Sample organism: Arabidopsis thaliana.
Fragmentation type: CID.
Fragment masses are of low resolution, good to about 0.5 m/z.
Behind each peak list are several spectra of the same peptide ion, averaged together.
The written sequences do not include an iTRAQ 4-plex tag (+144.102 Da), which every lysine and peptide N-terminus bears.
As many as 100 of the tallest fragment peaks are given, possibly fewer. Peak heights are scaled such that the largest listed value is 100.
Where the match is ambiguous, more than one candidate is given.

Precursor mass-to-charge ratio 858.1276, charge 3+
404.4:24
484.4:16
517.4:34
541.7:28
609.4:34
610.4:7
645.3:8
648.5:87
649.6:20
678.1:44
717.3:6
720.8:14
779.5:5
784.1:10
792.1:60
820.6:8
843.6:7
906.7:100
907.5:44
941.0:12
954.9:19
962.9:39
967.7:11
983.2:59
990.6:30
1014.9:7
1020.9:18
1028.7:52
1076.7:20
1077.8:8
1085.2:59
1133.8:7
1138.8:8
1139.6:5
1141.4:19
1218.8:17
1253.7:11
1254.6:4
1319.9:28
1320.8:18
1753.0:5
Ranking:
  IITHPNFN[Deamidated]GNTLDNDIMLIK - probable
Formula: C109[13C]6H186N28[15N]2O34S
Calculated monoisotopic mass: 2571.3610 Da
Bonds covered: 13 of 19
Stretches of unproven order: I1-H4, P5-N6, L12-D13, N14-D15
Identified fragments: y2 (404.4), y3 (517.4), y4 (648.5), y7 (990.6), y9 (1218.8), y10 (1319.9), y11++ (717.3), y14 (1753.0), b4 (609.4), b6 (820.6), b7 (967.7), b7++ (484.4), b8++ (541.7), b9 (1139.6), b10 (1253.7), b11++ (678.1), b13++ (792.1), b15++ (906.7), b16++ (962.9), b17++ (1028.7), b18++ (1085.2), b19++ (1141.4), b4 iso1 (610.4), y4 iso1 (649.6), b10 iso1 (1254.6), y10 iso1 (1320.8)